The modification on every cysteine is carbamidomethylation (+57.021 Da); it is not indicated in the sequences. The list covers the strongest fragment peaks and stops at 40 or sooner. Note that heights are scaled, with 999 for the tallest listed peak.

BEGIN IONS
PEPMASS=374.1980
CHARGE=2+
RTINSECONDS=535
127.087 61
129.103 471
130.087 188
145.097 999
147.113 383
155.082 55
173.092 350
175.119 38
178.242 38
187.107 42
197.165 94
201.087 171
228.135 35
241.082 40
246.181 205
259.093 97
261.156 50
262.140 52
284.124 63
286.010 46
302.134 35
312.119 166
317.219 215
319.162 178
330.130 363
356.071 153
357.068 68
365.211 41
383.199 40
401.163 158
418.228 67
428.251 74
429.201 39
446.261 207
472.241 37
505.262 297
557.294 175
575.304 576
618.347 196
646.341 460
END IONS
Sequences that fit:
  TAEEAVK	99%
Bond coverage: 6 of 6 | Precursor neutral mass: 746.381 Da | Order taken from the database: none
Peak assignments: y1 +K at 147.113, y2 +V at 246.181, y3 +A at 317.219, y4 +E at 446.261, y5 +E at 575.304, y6 +A at 646.341, b2 +TA at 173.092, b3 +E at 302.134, y1-18 at 129.103, y1-17 at 130.087, y4-18 at 428.251, y5-18 at 557.294, b2-18 at 155.082, b3-18 at 284.124, a2 at 145.097, internal AE at 201.087, internal EE-18 at 241.082, internal EE at 259.093, internal AEE-18 at 312.119, internal AEE at 330.130, internal EEAV at 429.201
Probably mixed in: KISVGDK [z=2] - y2 at 262.140, y3 at 319.162, y4 at 418.228, y5 at 505.262, y6 at 618.347

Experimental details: The material is from Moorella thermoacetica ATCC 39073. The sample was digested using trypsin. Tandem mass spectra were obtained on Orbitrap Fusion Lumos by means of HCD fragmentation.